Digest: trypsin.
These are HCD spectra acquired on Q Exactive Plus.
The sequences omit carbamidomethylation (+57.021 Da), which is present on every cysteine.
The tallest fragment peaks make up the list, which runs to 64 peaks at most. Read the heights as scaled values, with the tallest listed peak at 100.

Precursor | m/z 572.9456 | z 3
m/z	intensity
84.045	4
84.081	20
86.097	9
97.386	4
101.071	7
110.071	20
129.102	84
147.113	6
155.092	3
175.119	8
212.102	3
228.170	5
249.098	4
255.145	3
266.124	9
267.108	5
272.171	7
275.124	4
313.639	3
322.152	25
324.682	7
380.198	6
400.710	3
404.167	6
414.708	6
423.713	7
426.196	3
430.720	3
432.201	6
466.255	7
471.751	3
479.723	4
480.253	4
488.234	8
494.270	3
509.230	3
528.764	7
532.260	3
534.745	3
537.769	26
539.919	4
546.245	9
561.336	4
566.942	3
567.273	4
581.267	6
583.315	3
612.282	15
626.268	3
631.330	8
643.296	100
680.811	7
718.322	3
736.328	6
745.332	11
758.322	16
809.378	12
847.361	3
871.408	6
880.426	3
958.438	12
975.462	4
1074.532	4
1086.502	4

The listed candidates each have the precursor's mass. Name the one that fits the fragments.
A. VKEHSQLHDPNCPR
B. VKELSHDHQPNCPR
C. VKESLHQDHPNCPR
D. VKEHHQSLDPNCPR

Best fit: D
Matched ions (b and y): 16 for A, 12 for B, 12 for C and 23 for D.

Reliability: 99%
Labelled peaks: 84.045 = imm(E-H2O), 84.081 = imm(K-NH3), 86.097 = imm(L/I), 101.071 = imm(Q), 110.071 = imm(H), 175.119 = y1, 212.102 = internal PN, 228.170 = b2, 249.098 = internal EH-H2O, 255.145 = y2-NH3, 266.124 = internal HQ, 267.108 = internal EH, 272.171 = y2, 275.124 = internal HH, 313.639 = y5-NH3 2+, 322.152 = y5 2+, 380.198 = b6 2+, 404.167 = internal EHH, 414.708 = b7-H2O 2+, 423.713 = b7 2+, 432.201 = y3, 479.723 = y8 2+, 480.253 = b8 2+, 494.270 = b4, 528.764 = b9-H2O 2+, 532.260 = internal KEHH, 534.745 = y9-H2O 2+, 537.769 = b9 2+, 539.919 = y13 3+, 546.245 = y4, 566.942 = prec-H2O 3+, 567.273 = prec-NH3 3+, 612.282 = y10 2+, 626.268 = y5-NH3, 631.330 = b5, 643.296 = y5, 680.811 = y11 2+, 736.328 = y12-H2O 2+, 745.332 = y12 2+, 758.322 = y6, 809.378 = y13 2+, 871.408 = y7, 958.438 = y8, 1074.532 = b9, 1086.502 = y9